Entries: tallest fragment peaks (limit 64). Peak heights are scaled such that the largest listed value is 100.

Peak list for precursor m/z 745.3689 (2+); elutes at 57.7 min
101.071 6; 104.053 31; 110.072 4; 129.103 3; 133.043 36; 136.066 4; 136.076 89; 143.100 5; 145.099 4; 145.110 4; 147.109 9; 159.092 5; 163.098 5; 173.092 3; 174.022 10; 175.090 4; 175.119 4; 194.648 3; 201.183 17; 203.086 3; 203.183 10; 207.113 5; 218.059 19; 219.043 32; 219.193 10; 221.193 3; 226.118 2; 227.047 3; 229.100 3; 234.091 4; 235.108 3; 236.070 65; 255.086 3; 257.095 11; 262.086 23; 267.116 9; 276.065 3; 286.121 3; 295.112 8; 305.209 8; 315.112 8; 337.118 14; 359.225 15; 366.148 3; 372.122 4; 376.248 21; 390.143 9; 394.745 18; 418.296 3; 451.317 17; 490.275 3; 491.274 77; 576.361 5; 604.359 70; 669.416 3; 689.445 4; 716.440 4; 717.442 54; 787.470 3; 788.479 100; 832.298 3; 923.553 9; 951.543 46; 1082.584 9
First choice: (itraq8)-ADLIAYMATC(cam)G - 0.99
Intensity explained: 74% | Bonds covered: 9 of 10 | Measured neutral mass: 1488.723 Da
Assignments:
788.479: b5
136.076: imm(Y)
491.274: b2
604.359: b3
236.070: y2
717.442: b4
951.543: b6
133.043: imm(C(cam))
104.053: imm(M)
262.086: internal-TC(cam)
376.248: b1
218.059: y2-H2O
337.118: y3
923.553: a6
1082.584: b7
390.143: y4-H2O
267.116: internal-YM-CO
295.112: internal-YM
576.361: a3
207.113: internal-AY-CO
689.445: a4
234.091: internal-TC(cam)-CO
175.090: internal-MA-CO
366.148: internal-AYM
203.086: internal-MA
173.092: internal-AT
235.108: internal-AY

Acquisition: Origin (species): Prorocentrum donghaiense. The sample: material: cells; medium: K medium in filtered seawater (30 psu); itraq mix: 19, 22, 25 and 28 °C, two biological replicates each. Cleaved with trypsin. Instrument: Q Exactive (fragmentation by HCD).